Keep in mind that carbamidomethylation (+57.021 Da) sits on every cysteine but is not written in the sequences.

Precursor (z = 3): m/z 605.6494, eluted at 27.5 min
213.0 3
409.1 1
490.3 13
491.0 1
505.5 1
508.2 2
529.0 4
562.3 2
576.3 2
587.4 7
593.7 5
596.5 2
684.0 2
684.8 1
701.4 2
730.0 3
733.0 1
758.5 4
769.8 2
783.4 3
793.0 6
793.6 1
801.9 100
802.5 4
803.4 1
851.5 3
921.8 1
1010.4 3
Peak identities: y10++ = 593.7 | y12++ = 701.4 | y13++ = 730.0 | y14++ = 758.5 | y15++ = 801.9 | y16++ = 851.5 | b2 = 213.0 | y15-H2O++ = 793.0
Proposed sequence: IVSGGTDNHLM(ox)LLDVSK (90%)
Modified residues: oxidation on M11 | Formula: C77H131N21O27S | Theoretical neutral mass: 1813.9244 Da | Share of listed intensity explained: 70% | Protein: Serine hydroxymethyltransferase (glyA, A0A5D0WWH9) | Position in protein: 305-321 | Neutral mass: 1813.926 Da | Residues whose order the peaks leave open: T6-D7, N8-K17

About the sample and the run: The study covers Acetobacterium wieringae and Anaerotignum neopropionicum DSM 3847. The peptides result from digestion with trypsin. Tandem mass spectra were obtained on LTQ Orbitrap by means of CID fragmentation. Fragment masses are of low resolution, good to about 0.5 m/z.